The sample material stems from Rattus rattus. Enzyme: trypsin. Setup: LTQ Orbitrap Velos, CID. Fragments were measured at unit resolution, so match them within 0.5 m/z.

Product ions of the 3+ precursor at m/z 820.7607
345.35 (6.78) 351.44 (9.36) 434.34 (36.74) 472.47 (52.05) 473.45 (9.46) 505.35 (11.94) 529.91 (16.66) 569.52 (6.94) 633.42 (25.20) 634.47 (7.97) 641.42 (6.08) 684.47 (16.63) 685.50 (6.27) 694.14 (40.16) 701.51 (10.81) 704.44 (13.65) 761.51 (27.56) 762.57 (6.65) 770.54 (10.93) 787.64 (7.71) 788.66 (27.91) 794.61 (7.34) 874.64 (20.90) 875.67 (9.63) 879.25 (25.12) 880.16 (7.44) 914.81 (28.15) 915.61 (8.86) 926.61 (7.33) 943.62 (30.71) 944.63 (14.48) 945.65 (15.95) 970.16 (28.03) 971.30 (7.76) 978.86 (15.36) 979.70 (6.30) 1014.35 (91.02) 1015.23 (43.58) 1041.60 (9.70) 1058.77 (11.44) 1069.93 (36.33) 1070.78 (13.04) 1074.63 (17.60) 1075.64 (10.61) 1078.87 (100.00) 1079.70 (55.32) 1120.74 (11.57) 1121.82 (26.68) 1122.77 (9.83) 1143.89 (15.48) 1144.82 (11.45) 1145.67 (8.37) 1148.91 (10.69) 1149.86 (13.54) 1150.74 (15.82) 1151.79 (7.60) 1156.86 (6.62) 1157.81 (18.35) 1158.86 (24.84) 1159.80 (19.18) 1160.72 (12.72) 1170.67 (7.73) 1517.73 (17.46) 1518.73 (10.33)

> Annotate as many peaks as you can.
345.35  y3
701.51  y6
351.44  y6^2+
943.62  y8
472.47  y8^2+
694.14  y12^2+
879.25  y16^2+
914.81  y17^2+
978.86  y18^2+
1014.35  y19^2+
434.34  b1
505.35  b2
633.42  b3
704.44  b4
761.51  b5
874.64  b6
945.65  b7
1074.63  b8
1517.73  b12
1143.89  b19^2+
684.47  y6-NH3
926.61  y8-NH3
1041.60  y9-NH3
1170.67  y10-NH3
529.91  y9^2+ or y14^3+
1058.77  b17^2+ or y9
634.47  b3 M+1
685.50  y6-NH3 M+1
762.57  b5 M+1
875.67  b6 M+1
944.63  y8 M+1
1075.64  b8 M+1
1518.73  b12 M+1

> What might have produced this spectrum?
[iTRAQ8plex]-EAQAGLAEAQEDLEAERVAR
How sure: 0.99

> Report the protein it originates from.
Myosin heavy chain 14 (Myh14, A0A8I6A9A3, Rattus norvegicus), residues 1177 to 1196.

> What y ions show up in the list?
y3, y6, y8, y12, y16, y17, y18 and y19.